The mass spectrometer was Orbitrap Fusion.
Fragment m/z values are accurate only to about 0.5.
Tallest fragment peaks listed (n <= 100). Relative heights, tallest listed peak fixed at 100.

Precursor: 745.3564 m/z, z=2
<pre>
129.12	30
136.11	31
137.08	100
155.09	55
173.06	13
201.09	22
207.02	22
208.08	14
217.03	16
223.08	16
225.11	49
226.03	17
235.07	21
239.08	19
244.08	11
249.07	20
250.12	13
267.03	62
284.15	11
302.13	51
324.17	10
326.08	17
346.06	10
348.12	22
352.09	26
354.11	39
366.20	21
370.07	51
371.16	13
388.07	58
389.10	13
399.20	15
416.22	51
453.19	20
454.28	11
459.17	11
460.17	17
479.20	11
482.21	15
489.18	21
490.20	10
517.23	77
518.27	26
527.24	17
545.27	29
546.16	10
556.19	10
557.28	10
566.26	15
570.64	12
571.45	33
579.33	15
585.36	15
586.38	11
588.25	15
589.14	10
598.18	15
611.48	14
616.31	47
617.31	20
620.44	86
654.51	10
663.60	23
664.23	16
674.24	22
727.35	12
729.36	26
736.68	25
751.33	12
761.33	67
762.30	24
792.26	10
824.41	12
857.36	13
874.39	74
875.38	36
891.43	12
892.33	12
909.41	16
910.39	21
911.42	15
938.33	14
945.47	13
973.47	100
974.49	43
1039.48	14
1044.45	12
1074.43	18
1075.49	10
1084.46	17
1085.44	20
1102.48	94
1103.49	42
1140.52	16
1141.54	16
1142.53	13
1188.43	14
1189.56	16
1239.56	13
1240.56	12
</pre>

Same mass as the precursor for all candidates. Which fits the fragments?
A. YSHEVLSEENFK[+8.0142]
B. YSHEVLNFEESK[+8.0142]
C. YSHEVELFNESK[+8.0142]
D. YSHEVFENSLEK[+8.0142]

Answer: A
Totals of matched b and y ions: 19 for A, 13 for B, 11 for C and 14 for D.

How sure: 99%
Explained peaks: y1-H2O 137.08 | y1 155.09 | a2 223.08 | y2-H2O 284.15 | y2 302.13 | b3-H2O 370.07 | b3-H2O iso1 371.16 | b3 388.07 | b3 iso1 389.10 | y3-NH3 399.20 | y3 416.22 | a4 489.18 | b4 517.23 | b4 iso1 518.27 | y4-H2O 527.24 | y4 545.27 | y4 iso1 546.16 | a5 588.25 | b5-H2O 598.18 | b5 616.31 | b5 iso1 617.31 | y10²⁺ 620.44 | y5 674.24 | b6 729.36 | y6 761.33 | y6 iso1 762.30 | y7-NH3 857.36 | y7 874.39 | y7 iso1 875.38 | b8 945.47 | y8 973.47 | y8 iso1 974.49 | b9 1074.43 | b9 iso1 1075.49 | y9 1102.48 | y9 iso1 1103.49 | b10 1188.43 | y10 1239.56 | y10 iso1 1240.56